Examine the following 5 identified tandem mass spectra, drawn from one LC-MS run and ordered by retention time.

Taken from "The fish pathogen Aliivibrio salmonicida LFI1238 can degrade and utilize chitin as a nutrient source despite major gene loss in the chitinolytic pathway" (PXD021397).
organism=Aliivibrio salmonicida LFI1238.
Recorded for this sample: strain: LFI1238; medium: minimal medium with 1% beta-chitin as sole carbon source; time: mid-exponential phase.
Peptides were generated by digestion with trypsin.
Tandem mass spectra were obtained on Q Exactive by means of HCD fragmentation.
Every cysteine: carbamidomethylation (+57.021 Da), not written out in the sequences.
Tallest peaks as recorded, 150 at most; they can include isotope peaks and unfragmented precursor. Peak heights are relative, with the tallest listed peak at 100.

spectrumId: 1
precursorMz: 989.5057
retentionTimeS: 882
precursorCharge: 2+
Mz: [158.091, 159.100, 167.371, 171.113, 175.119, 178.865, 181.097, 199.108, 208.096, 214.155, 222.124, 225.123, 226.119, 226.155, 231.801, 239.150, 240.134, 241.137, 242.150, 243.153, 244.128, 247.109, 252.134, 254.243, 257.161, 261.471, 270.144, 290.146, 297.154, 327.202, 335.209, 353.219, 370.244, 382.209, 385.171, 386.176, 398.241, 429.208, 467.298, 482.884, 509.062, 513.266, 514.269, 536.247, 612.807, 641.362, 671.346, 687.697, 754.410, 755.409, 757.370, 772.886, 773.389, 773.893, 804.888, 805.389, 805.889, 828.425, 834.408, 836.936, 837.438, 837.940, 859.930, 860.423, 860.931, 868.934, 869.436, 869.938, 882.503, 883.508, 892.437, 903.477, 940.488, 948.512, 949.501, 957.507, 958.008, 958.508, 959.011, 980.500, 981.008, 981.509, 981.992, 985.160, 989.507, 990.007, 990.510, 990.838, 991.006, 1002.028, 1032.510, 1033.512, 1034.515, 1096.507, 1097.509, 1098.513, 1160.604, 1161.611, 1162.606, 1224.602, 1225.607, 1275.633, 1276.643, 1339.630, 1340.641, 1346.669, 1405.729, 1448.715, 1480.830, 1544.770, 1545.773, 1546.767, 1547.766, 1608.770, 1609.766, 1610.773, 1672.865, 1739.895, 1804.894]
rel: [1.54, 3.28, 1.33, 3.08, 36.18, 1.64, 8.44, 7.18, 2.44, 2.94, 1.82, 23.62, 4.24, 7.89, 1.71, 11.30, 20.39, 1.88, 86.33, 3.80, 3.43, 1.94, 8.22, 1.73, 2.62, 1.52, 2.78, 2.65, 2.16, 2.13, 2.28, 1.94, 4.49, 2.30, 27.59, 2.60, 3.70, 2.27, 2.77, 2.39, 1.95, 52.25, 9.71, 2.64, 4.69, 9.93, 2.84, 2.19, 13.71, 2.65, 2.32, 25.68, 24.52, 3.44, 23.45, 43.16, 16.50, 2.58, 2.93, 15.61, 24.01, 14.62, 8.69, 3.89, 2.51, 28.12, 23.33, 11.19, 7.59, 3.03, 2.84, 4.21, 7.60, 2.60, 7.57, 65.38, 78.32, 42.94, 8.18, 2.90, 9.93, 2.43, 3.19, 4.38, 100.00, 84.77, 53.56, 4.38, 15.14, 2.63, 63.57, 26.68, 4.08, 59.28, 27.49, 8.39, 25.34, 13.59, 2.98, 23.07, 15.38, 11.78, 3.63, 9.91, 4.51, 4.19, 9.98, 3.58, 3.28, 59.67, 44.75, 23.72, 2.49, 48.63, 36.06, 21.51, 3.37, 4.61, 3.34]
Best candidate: LQKPTADKPTYAQVM(+15.99)DR, confident
Assigned peaks: 158.091 y1-17, 175.119 y1, 214.155 a2, 225.123 b2-17, 242.150 b2, 243.153 b2 isotope, 252.134 int. PTA-18, 270.144 int. PTA, 290.146 y2, 327.202 int. KPT, 353.219 b3-17, 370.244 b3, 385.171 int. PTAD, 386.176 int. PTAD isotope, 398.241 int. KPTA, 467.298 b4, 513.266 int. PTADK, 514.269 int. PTADK isotope, 536.247 y4, 612.807 y10^2+, 671.346 y6-64, 754.410 b7, 755.409 b7 isotope, 772.886 y14-64^2+, 773.389 y14-64^2+ isotope, 773.893 y14-64^2+ 2nd isotope, 804.888 y14^2+, 805.389 y14^2+ isotope, 805.889 y14^2+ 2nd isotope, 834.408 y7-64, 836.936 y15-64^2+, 837.438 y15-64^2+ isotope, 837.940 y15-64^2+ 2nd isotope, 859.930 y15-18^2+, 868.934 y15^2+, 869.436 y15^2+ isotope, 869.938 y15^2+ 2nd isotope, 882.503 b8, 883.508 b8 isotope, 957.507 prec-64^2+, 958.008 prec-64^2+ isotope, 958.508 prec-64^2+ 2nd isotope, 959.011 prec-64^2+ 3rd isotope, 980.500 prec-18^2+, 989.507 prec^2+, 990.007 prec^2+ isotope, 990.510 prec^2+ 2nd isotope, 991.006 prec^2+ 3rd isotope, 1032.510 y9-64, 1033.512 y9-64 isotope, 1034.515 y9-64 2nd isotope, 1096.507 y9, 1097.509 y9 isotope, 1098.513 y9 2nd isotope, 1160.604 y10-64, 1161.611 y10-64 isotope, 1162.606 y10-64 2nd isotope, 1224.602 y10, 1225.607 y10 isotope, 1275.633 y11-64, 1276.643 y11-64 isotope, 1339.630 y11, 1340.641 y11 isotope, 1346.669 y12-64, 1544.770 y14-64, 1545.773 y14-64 isotope, 1546.767 y14-64 2nd isotope, 1547.766 y14-64 3rd isotope, 1608.770 y14, 1609.766 y14 isotope, 1610.773 y14 2nd isotope, 1672.865 y15-64, 1739.895 b16-64

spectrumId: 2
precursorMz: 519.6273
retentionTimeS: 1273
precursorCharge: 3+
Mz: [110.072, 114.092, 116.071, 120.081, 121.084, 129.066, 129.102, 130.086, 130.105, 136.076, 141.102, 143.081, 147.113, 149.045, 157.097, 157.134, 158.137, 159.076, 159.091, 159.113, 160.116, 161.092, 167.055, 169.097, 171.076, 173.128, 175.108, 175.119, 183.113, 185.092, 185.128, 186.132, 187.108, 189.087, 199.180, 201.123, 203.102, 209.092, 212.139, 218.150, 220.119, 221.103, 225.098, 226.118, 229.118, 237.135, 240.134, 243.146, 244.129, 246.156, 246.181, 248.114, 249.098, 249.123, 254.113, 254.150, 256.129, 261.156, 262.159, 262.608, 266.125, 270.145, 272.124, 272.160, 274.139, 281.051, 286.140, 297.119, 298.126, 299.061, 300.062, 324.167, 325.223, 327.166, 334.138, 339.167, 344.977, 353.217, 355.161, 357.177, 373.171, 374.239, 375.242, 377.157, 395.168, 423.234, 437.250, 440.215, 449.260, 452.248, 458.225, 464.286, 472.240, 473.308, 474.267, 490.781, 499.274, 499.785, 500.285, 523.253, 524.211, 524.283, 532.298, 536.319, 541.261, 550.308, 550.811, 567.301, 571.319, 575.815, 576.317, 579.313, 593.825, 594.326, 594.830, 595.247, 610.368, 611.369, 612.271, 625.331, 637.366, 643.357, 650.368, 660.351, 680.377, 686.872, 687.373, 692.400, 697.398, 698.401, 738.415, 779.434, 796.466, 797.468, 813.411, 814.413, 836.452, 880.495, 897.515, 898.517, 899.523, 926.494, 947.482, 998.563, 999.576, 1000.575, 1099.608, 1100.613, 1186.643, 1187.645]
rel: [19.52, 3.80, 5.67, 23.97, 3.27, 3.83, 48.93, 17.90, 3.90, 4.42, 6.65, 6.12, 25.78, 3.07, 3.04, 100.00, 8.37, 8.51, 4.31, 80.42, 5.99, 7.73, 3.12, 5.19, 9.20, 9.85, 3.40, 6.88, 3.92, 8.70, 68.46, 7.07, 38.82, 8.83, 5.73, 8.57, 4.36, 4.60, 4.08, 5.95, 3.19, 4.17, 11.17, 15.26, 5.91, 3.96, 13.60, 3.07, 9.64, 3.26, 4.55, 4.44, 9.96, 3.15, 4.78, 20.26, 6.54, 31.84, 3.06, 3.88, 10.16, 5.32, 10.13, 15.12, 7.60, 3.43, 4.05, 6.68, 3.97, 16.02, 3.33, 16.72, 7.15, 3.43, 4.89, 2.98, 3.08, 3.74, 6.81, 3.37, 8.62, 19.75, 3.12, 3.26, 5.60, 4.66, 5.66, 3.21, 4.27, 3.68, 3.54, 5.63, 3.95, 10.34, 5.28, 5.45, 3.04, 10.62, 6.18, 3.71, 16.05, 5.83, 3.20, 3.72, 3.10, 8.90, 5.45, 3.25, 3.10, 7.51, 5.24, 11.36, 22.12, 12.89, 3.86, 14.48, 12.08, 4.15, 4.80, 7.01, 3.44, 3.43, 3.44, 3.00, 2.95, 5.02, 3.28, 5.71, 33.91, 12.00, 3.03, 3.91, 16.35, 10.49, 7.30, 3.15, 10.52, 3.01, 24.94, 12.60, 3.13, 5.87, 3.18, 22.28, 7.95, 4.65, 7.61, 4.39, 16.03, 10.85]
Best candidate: LASVSTTTVSHVINK, confident
Assigned peaks: 110.072 imm H, 129.102 y1-18, 130.086 y1-17, 130.105 y1-18 isotope, 147.113 y1, 157.134 a2, 158.137 a2 isotope, 159.076 int. AS, 159.113 int. SV-28, 160.116 int. SV-28 isotope, 161.092 int. ST-28, 169.097 int. SV-18, 171.076 int. ST-18, 173.128 int. TV-28, 175.108 int. TT-28, 183.113 int. TV-18, 185.092 int. TT-18, 185.128 b2, 186.132 b2 isotope, 187.108 int. SV, 189.087 int. ST, 201.123 int. TV, 203.102 int. TT, 225.098 int. SH, 237.135 int. HV, 243.146 y2-18, 244.129 y2-17, 254.150 b3-18, 256.129 int. SVS-18, 261.156 y2, 262.159 y2 isotope, 272.160 b3, 274.139 int. SVS, 324.167 int. VSH, 353.217 b4-18, 374.239 y3, 375.242 y3 isotope, 423.234 int. VSHV, 437.250 int. SHVI, 449.260 y8^2+, 473.308 y4, 490.781 y9-18^2+, 499.785 y9^2+, 500.285 y9^2+ isotope, 550.308 y10^2+, 550.811 y10^2+ isotope, 593.825 y11^2+, 594.326 y11^2+ isotope, 594.830 y11^2+ 2nd isotope, 610.368 y5, 611.369 y5 isotope, 643.357 y12^2+, 660.351 b7, 680.377 y6-17, 686.872 y13^2+, 687.373 y13^2+ isotope, 697.398 y6, 698.401 y6 isotope, 779.434 y7-17, 796.466 y7, 797.468 y7 isotope, 880.495 y8-17, 897.515 y8, 898.517 y8 isotope, 899.523 y8 2nd isotope, 998.563 y9, 1099.608 y10, 1100.613 y10 isotope, 1186.643 y11, 1187.645 y11 isotope
Likely co-fragmented peptide: HQEEAQGSIDAFVK, 3+, precursor 520.26. Ions: 246.181 y2, 266.125 b2, 395.168 b3, 464.286 y4, 524.211 b4, 579.313 y5, 595.247 b5, 692.400 y6, 836.452 y8

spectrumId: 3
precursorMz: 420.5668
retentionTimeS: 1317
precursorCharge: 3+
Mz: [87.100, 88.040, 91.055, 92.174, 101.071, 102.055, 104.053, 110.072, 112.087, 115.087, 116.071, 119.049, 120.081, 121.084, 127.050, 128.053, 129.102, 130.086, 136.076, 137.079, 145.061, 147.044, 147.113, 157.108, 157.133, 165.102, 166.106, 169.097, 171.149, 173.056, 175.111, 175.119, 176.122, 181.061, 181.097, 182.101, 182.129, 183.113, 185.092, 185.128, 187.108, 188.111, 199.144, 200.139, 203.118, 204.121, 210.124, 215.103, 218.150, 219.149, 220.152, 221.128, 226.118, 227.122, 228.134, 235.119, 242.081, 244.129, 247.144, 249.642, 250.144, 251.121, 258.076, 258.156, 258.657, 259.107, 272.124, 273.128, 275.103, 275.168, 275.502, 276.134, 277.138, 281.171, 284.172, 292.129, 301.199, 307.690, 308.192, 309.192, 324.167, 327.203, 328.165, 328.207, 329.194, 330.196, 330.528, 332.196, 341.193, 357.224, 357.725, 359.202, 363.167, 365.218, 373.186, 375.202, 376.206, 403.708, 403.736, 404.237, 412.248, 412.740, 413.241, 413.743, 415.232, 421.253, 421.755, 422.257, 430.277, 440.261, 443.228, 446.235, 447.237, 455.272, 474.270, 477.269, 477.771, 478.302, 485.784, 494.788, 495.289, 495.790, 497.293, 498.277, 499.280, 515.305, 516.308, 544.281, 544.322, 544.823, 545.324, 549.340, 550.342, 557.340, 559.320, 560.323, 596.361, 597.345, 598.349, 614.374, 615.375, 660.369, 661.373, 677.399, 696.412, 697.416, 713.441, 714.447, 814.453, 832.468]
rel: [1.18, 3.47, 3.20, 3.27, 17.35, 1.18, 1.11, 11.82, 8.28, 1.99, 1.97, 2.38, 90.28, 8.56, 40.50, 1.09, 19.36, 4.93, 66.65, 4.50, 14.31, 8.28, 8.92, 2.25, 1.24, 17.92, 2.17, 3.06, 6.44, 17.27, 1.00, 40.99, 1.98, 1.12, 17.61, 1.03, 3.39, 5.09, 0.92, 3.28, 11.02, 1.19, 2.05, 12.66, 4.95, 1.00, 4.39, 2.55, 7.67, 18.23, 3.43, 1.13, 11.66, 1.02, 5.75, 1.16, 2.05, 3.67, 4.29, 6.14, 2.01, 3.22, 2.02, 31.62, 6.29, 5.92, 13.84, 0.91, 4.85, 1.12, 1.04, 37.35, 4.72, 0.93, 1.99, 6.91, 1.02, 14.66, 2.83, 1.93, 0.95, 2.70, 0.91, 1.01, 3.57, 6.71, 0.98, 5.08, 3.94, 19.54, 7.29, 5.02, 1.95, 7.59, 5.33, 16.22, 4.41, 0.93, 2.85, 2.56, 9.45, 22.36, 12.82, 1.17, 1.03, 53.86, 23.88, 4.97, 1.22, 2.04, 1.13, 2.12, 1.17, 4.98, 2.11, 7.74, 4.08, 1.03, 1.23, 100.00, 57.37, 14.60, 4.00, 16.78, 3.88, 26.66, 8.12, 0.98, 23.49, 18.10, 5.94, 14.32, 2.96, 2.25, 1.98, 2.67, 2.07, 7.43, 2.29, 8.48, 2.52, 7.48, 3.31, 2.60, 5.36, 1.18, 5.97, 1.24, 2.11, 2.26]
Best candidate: GDVFQVVPSRR, confident
Assigned peaks: 88.040 imm D, 101.071 imm Q, 112.087 imm R-17, 120.081 imm F, 121.084 imm F isotope, 145.061 a2, 157.108 y1-18, 171.149 int. VV-28, 173.056 b2, 175.119 y1, 176.122 y1 isotope, 185.092 int. PS, 187.108 int. DV-28, 188.111 int. DV-28 isotope, 199.144 int. VV, 200.139 int. QV-28, 215.103 int. DV, 219.149 int. VF-28, 220.152 int. VF-28 isotope, 228.134 int. QV, 244.129 a3, 247.144 int. VF, 249.642 y4-17^2+, 250.144 y4-17^2+ isotope, 258.156 y4^2+, 258.657 y4^2+ isotope, 272.124 b3, 273.128 b3 isotope, 276.134 int. FQ, 277.138 int. FQ isotope, 307.690 y5^2+, 308.192 y5^2+ isotope, 327.203 int. QVV, 328.207 int. QVV isotope, 330.196 y8^3+, 330.528 y8^3+ isotope, 341.193 int. PSR, 357.224 y6^2+, 357.725 y6^2+ isotope, 375.202 int. VFQ, 376.206 int. VFQ isotope, 412.248 y7-18^2+, 412.740 y7-17^2+, 413.241 y7-17^2+ isotope, 413.743 y7-17^2+ 2nd isotope, 440.261 int. VPSR, 474.270 int. VFQV, 485.784 y8-18^2+, 494.788 y8^2+, 495.289 y8^2+ isotope, 495.790 y8^2+ 2nd isotope, 497.293 y4-18, 498.277 y4-17, 499.280 y4-17 isotope, 515.305 y4, 516.308 y4 isotope, 544.322 y9^2+, 544.823 y9^2+ isotope, 545.324 y9^2+ 2nd isotope, 596.361 y5-18, 597.345 y5-17, 598.349 y5-17 isotope, 614.374 y5, 615.375 y5 isotope, 696.412 y6-17, 697.416 y6-17 isotope, 713.441 y6, 714.447 y6 isotope

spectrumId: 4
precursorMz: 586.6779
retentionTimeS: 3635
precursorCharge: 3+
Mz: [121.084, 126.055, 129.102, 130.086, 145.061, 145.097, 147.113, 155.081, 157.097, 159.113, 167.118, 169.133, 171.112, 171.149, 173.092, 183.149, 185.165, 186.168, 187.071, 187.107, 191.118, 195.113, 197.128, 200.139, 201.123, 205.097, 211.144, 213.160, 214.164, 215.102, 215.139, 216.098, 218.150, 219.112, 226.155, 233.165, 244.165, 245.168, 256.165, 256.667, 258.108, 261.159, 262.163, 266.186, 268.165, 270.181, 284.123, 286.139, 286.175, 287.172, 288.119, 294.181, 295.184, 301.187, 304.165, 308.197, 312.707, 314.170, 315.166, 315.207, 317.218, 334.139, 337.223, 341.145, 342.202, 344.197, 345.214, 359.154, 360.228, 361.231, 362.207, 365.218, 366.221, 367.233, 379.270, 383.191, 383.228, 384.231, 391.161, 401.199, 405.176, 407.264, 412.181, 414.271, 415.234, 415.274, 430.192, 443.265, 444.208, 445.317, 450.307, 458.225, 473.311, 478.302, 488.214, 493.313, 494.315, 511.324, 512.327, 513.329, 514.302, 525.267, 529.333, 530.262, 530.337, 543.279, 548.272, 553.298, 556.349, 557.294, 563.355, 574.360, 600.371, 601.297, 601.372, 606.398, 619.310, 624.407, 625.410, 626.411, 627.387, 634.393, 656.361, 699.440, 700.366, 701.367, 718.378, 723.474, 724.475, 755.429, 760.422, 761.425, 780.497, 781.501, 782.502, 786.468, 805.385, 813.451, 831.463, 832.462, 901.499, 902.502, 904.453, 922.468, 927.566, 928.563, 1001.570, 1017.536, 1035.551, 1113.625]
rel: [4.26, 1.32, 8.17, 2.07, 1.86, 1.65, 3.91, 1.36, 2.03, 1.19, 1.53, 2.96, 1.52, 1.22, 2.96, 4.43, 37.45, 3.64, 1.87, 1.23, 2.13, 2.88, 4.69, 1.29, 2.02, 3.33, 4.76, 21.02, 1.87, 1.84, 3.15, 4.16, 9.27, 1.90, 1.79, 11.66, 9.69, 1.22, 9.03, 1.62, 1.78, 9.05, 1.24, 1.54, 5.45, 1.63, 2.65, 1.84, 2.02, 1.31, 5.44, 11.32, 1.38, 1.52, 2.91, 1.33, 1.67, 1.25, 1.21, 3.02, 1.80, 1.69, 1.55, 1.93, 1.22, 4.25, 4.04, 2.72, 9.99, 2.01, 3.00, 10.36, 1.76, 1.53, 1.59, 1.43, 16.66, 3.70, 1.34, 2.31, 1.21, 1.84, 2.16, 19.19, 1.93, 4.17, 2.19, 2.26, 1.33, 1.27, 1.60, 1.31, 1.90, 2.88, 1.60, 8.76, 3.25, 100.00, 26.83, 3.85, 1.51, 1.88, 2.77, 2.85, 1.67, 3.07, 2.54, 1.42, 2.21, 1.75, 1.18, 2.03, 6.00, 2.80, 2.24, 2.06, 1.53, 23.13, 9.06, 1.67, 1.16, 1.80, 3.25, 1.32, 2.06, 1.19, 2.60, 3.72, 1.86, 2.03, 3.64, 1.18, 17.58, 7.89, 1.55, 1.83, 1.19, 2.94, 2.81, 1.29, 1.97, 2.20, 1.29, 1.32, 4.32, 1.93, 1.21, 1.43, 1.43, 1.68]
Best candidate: VIFLTADAFGVLPPVAK, confident
Assigned peaks: 129.102 y1-18, 130.086 y1-17, 145.097 int. TA-28, 147.113 y1, 155.081 int. TA-18, 157.097 int. GV, 159.113 y3^2+, 167.118 int. PP-28, 169.133 int. PV-28, 171.112 int. VA, 173.092 int. TA, 183.149 int. LP-28, 185.165 a2, 186.168 a2 isotope, 187.071 int. AD, 191.118 int. AF-28, 195.113 int. PP, 197.128 int. PV, 200.139 y2-18, 201.123 y2-17, 205.097 int. FG, 211.144 int. LP, 213.160 b2, 214.164 b2 isotope, 215.139 int. LT, 218.150 y2, 219.112 int. AF, 233.165 int. IF-28, 256.165 y5^2+, 256.667 y5^2+ isotope, 258.108 int. ADA, 261.159 int. IF, 262.163 int. IF isotope, 268.165 int. PVA, 270.181 int. GVL, 286.175 int. LTA, 288.119 int. TAD, 294.181 int. PPV, 295.184 int. PPV isotope, 304.165 int. FGV, 308.197 int. LPP, 312.707 y6^2+, 317.218 y3, 334.139 int. DAF, 344.197 int. FLT-18, 359.154 int. TADA, 360.228 b3, 361.231 b3 isotope, 362.207 int. FLT, 365.218 int. PPVA, 366.221 int. PPVA isotope, 367.233 int. GVLP, 391.161 int. DAFG, 401.199 int. LTAD, 405.176 int. ADAF, 407.264 int. VLPP, 414.271 y4, 415.274 y4 isotope, 445.317 a4, 473.311 b4, 511.324 y5, 512.327 y5 isotope, 513.329 y5 2nd isotope, 556.349 b5-18, 574.360 b5, 624.407 y6, 625.410 y6 isotope, 626.411 y6 2nd isotope, 627.387 b6-18, 723.474 y7, 724.475 y7 isotope, 760.422 b7, 761.425 b7 isotope, 780.497 y8, 781.501 y8 isotope, 782.502 y8 2nd isotope, 813.451 b8-18, 831.463 b8, 832.462 b8 isotope, 927.566 y9, 928.563 y9 isotope, 1017.536 b10-18, 1035.551 b10, 1113.625 y11
Likely co-fragmented peptide: SGAVDLIVVDSVAALTPK, 3+, precursor 585.67. Ions: 145.061 b2, 216.098 b3, 244.165 y2, 315.166 b4, 345.214 y3, 430.192 b5, 529.333 y5, 543.279 b6, 600.371 y6, 656.361 b7, 699.440 y7, 755.429 b8, 786.468 y8, 901.499 y9

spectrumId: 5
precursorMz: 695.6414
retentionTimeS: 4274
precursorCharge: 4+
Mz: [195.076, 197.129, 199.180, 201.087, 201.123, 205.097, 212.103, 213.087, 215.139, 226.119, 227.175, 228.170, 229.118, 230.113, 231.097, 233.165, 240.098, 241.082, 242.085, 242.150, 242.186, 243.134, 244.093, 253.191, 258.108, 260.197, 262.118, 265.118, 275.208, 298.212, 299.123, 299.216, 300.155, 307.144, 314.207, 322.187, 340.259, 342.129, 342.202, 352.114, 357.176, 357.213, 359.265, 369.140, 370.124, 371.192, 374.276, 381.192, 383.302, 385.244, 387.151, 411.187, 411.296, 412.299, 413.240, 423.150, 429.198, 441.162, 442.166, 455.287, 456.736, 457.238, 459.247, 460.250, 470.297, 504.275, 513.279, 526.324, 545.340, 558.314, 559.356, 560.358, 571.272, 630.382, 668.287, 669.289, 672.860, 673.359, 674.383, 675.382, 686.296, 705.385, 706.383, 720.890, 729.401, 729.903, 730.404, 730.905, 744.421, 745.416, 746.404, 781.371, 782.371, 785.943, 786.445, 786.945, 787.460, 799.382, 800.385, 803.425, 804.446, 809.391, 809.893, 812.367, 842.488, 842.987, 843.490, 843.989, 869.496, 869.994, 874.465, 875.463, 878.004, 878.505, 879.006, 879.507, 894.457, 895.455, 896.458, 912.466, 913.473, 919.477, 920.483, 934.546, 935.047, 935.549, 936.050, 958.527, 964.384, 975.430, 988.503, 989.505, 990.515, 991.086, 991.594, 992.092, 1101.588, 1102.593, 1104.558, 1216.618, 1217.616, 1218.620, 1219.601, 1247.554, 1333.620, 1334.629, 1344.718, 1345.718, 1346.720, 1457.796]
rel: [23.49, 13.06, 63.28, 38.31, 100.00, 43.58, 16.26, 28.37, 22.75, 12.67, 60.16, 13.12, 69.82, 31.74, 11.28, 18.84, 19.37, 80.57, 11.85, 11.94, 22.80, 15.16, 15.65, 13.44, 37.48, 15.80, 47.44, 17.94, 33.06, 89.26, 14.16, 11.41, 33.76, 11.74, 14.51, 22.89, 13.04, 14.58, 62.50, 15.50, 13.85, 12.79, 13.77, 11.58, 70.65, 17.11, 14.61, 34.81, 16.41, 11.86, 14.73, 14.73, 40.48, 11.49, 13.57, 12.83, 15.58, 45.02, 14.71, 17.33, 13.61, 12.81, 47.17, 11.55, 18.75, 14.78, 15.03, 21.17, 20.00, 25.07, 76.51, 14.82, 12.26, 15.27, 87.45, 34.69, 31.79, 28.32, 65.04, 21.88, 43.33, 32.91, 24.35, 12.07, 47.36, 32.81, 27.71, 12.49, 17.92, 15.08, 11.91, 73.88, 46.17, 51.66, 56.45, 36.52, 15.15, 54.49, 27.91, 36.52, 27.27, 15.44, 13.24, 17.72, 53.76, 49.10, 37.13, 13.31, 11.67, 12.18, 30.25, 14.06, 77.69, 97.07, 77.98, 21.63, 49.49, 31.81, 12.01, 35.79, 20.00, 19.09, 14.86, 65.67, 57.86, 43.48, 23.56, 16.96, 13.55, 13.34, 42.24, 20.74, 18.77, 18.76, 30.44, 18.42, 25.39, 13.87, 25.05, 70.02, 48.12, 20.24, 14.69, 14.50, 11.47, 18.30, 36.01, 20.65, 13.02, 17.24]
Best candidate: QEEALDILIAILLKDLNAEDGQVKK, confident
Assigned peaks: 199.180 int. IL-28, 201.087 int. EA, 201.123 int. LD-28, 227.175 int. IL, 228.170 int. VK, 229.118 int. LD, 230.113 a2, 240.098 b2-18, 241.082 b2-17, 242.085 b2-17 isotope, 242.186 int. LK, 258.108 b2, 275.208 y2, 298.212 int. LIA, 299.216 int. LIA isotope, 300.155 int. ALD, 340.259 int. ILI, 342.202 int. LDI, 357.213 int. LKD, 369.140 b3-18, 370.124 b3-17, 374.276 y3, 387.151 b3, 411.296 int. ILIA, 412.299 int. ILIA isotope, 413.240 int. ALDI, 429.198 int. EALD, 441.162 b4-17, 442.166 b4-17 isotope, 455.287 int. LDIL, 470.297 int. LLKD, 559.356 y5, 560.358 y5 isotope, 571.272 b5, 668.287 b6-18, 669.289 b6-18 isotope, 672.860 y12^2+, 673.359 y12^2+ isotope, 674.383 y6, 675.382 y6 isotope, 686.296 b6, 720.890 y13-17^2+, 729.401 y13^2+, 729.903 y13^2+ isotope, 730.404 y13^2+ 2nd isotope, 730.905 y13^2+ 3rd isotope, 781.371 b7-18, 782.371 b7-18 isotope, 785.943 y14^2+, 786.445 y14^2+ isotope, 786.945 y14^2+ 2nd isotope, 799.382 b7, 800.385 b7 isotope, 803.425 y7, 842.488 y15^2+, 842.987 y15^2+ isotope, 843.490 y15^2+ 2nd isotope, 843.989 y15^2+ 3rd isotope, 874.465 y8, 875.463 y8 isotope, 878.004 y16^2+, 878.505 y16^2+ isotope, 879.006 y16^2+ 2nd isotope, 879.507 y16^2+ 3rd isotope, 894.457 b8-18, 895.455 b8-18 isotope, 896.458 b8-18 2nd isotope, 912.466 b8, 913.473 b8 isotope, 934.546 y17^2+, 935.047 y17^2+ isotope, 935.549 y17^2+ 2nd isotope, 936.050 y17^2+ 3rd isotope, 988.503 y9, 989.505 y9 isotope, 990.515 y9 2nd isotope, 991.086 y18^2+, 991.594 y18^2+ isotope, 992.092 y18^2+ 2nd isotope, 1101.588 y10, 1102.593 y10 isotope, 1216.618 y11, 1217.616 y11 isotope, 1218.620 y11 2nd isotope, 1344.718 y12, 1345.718 y12 isotope, 1346.720 y12 2nd isotope, 1457.796 y13